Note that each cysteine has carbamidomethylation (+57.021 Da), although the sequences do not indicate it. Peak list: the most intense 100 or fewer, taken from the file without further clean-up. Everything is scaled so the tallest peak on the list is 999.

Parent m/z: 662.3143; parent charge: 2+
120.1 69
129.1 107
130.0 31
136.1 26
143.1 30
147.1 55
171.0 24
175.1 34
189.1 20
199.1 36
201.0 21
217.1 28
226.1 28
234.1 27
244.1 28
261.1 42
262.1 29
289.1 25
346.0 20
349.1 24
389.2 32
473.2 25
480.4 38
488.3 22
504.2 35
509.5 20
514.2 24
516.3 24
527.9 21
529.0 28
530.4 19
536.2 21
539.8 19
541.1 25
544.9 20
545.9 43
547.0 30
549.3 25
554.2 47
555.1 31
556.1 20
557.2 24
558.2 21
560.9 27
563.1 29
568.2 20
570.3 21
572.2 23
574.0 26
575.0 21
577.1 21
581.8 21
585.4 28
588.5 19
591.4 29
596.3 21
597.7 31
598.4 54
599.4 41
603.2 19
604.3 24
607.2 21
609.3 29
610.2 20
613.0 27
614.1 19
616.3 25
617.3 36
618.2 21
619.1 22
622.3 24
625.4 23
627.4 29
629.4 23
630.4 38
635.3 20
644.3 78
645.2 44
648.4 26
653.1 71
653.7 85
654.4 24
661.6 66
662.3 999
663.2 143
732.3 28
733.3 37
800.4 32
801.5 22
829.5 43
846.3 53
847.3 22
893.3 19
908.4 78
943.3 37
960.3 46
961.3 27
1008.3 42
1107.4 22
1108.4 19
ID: ESFNNDLDKNK (0.99)
Modifications: none
Chemical formula: C55H86N16O22
Cleavages seen: 10 of 10
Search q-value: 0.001
From protein: Reticulocalbin-3 (A0A913XEB8)
Position in protein: 235-245
Species: Exaiptasia diaphana
Residues the ladder does not order: none
Identified fragments: y1 +K (147.1), y2 +N (261.1), y3 +K (389.2), y4 +D (504.2), y5 +L (617.3), y6 +D (732.3), y7 +N (846.3), y8 +N (960.3), y9 +F (1107.4), y9++ (554.2), y10++ +S (597.7), b2 +ES (217.1), y1-H2O (129.1), b3-H2O (346.0), a2 (189.1), precursor-H2O++ (653.1), imm. F (120.1), y7 M+1 (847.3), y8 M+1 (961.3), y9 M+1 (1108.4)

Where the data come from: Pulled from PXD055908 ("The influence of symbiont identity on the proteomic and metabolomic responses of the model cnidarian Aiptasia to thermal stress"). In terms of species, the sample is from Exaiptasia diaphana. Conditions of this sample: material: host tissue fraction (symbionts removed). Cleavage enzyme: trypsin. How were the spectra acquired? On Orbitrap Fusion Lumos, using HCD. Fragment tolerance: 0.5 m/z.